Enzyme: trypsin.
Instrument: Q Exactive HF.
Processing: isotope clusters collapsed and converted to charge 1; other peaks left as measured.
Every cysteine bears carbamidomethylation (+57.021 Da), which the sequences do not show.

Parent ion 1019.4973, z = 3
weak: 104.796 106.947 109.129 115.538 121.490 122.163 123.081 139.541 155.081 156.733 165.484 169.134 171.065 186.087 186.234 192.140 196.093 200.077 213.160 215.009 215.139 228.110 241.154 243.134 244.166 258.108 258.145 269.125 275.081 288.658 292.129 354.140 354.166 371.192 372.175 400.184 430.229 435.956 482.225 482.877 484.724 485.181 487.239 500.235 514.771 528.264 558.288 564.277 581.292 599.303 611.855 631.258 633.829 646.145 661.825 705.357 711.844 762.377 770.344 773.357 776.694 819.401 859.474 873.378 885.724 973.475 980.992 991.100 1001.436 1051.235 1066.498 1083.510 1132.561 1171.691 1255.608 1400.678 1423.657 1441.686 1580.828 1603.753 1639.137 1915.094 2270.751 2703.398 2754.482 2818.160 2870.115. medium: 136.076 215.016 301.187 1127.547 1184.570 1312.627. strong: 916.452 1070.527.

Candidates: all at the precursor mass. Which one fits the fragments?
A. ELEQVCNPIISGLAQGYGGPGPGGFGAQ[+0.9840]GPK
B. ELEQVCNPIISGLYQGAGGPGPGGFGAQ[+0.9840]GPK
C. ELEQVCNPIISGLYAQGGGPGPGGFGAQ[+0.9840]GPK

Pick B, ELEQVCNPIISGLYQGAGGPGPGGFGAQ[+0.9840]GPK. The matched b and y ions number 21 for A, 23 for B and 21 for C.

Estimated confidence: near certain, 99%
Assigned peaks: 244.166 y2, 301.187 y3, 430.229 y4, 558.288 y6, 705.357 y7, 762.377 y8, 819.401 y9, 916.452 y10, 973.475 y11, 487.239 y11²⁺, 1070.527 y12, 1127.547 y13, 564.277 y13²⁺, 1184.570 y14, 1255.608 y15, 1312.627 y16, 1603.753 y18, 243.134 b2, 372.175 b3, 500.235 b4, 599.303 b5, 873.378 b7, 1083.510 b9, 1423.657 y17-NH3, 354.166 b3-H2O, 482.225 b4-H2O, 581.292 b5-H2O, 215.139 a2, 155.081 internal-GP, 186.087 internal-QG, 258.108 internal-EQ, 258.145 internal-ISG, 269.125 internal-GGPG, 275.081 internal-CN, 292.129 internal-YQ, 371.192 internal-LEQ, 136.076 imm Y